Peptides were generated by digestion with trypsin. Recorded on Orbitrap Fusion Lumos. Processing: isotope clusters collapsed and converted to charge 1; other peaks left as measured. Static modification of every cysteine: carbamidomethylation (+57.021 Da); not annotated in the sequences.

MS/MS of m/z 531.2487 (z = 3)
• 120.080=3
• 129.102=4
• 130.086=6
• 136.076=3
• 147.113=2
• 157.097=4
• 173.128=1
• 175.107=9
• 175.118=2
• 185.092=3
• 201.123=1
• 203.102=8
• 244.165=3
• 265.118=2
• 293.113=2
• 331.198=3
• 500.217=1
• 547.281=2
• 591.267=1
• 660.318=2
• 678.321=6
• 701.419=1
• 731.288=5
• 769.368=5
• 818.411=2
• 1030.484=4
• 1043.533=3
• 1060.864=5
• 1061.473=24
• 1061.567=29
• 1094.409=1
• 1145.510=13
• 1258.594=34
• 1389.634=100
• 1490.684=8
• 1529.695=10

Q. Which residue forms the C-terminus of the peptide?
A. R, that is, arginine.

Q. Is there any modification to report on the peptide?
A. No.

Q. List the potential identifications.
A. TTMLDRGPEGQACR
Confidence: 0.99

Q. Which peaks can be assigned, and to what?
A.
  175.118 y1
  591.267 y5
  1030.484 y9
  1145.510 y10
  1258.594 y11
  1389.634 y12
  1490.684 y13
  203.102 b2
  185.092 b2-18
  175.107 a2